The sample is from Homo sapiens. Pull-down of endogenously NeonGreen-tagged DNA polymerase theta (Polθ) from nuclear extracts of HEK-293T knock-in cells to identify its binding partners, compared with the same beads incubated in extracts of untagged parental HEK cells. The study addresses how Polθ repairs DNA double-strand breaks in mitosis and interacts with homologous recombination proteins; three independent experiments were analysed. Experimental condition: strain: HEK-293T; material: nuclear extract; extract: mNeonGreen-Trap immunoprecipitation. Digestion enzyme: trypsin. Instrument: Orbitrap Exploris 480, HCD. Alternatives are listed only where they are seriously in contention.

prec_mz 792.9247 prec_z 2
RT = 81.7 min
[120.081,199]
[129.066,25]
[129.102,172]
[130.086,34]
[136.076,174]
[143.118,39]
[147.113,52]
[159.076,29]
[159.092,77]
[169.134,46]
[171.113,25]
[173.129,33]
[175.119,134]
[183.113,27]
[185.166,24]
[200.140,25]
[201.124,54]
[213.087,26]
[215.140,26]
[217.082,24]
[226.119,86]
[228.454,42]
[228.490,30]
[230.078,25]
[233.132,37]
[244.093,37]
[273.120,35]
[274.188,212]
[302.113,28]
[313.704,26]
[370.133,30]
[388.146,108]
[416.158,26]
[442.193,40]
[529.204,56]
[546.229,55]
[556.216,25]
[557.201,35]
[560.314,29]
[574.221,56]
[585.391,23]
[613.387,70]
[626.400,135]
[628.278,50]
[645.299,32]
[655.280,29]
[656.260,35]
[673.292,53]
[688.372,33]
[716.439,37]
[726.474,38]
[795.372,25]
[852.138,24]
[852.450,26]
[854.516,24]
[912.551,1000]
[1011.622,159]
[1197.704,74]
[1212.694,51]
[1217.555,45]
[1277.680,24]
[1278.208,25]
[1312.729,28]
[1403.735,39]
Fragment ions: 175.119 = y1 +R | 274.188 = y2 +V | 912.551 = y8 | 1011.622 = y9 +V | 1197.704 = y10 +W | 1312.729 = y11 +D | 159.076 = b2 +TG | 273.120 = b3 +N | 388.146 = b4 +D | 574.221 = b5 +W | 673.292 = b6 +V | 370.133 = b4-H2O | 556.216 = b5-H2O | 557.201 = b5-NH3 | 655.280 = b6-H2O | 546.229 = a5 | 645.299 = a6 | 173.129 = int. VT-CO | 183.113 = int. VT-H2O | 201.124 = int. VT | 215.140 = int. TI | 230.078 = int. ND | 302.113 = int. DW | 416.158 = int. NDW | 159.092 = immonium W
Peptide matches:
- TGNDWVPVTIIDVR - firm
Calculated mass: 1583.8308 Da; Mass error: +2.6 ppm; Intensity explained: 55%; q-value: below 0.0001; Observed mass: 1583.835 Da; Residues the ladder does not order: T1-G2, P7-D12